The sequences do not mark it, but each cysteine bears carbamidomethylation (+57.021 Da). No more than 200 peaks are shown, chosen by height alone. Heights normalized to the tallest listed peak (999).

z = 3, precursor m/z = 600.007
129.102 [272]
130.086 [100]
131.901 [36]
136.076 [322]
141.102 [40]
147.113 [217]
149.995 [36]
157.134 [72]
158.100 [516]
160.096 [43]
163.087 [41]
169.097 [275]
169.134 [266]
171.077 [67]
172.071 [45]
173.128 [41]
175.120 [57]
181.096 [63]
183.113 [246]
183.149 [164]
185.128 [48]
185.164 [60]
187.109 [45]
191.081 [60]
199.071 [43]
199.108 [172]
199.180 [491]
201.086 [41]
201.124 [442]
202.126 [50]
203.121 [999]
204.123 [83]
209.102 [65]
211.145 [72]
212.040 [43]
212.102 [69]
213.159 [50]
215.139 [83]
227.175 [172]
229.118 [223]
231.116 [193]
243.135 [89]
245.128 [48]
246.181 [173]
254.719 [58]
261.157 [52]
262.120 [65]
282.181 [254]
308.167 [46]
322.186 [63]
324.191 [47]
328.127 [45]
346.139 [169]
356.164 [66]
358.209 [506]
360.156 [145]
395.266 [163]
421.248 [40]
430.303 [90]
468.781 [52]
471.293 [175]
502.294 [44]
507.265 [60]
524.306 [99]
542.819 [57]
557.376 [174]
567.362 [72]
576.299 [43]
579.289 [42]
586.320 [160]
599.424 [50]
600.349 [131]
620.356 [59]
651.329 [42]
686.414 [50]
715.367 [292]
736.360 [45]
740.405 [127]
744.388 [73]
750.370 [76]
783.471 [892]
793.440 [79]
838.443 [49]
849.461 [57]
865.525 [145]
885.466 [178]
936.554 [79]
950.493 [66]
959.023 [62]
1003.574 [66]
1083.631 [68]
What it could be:
- IIPALLEYGLEDLPNK (prob. 0.99)
Molecular formula: C84H136N18O25
Calculated monoisotopic mass: 1796.9924 Da
Explained intensity: 28%
Backbone bonds with an ion: 9 of 15
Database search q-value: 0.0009
Taxon: Nematostella vectensis
Measured neutral mass: 1796.999 Da
Residues whose order the peaks leave open: P3-A4, L5-Y8, G9-L10
Fragment annotation:
y1-H2O: 129.102
y1-NH3: 130.086
imm Y: 136.076
y1: 147.113
a2: 199.180
b2: 227.175
y2: 261.157
int. IPA: 282.181
y3: 358.209
b4: 395.266
y4: 471.293
int. PALLE: 524.306
y5: 586.320
y6: 715.367
y8: 885.466

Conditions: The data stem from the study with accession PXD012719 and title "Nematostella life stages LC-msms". The sample derives from Nematostella vectensis. Proteolytic enzyme: trypsin. Instrument: Q Exactive. The peak lists were processed by MaxQuant, which moves fragments of known charge to their 1+ m/z.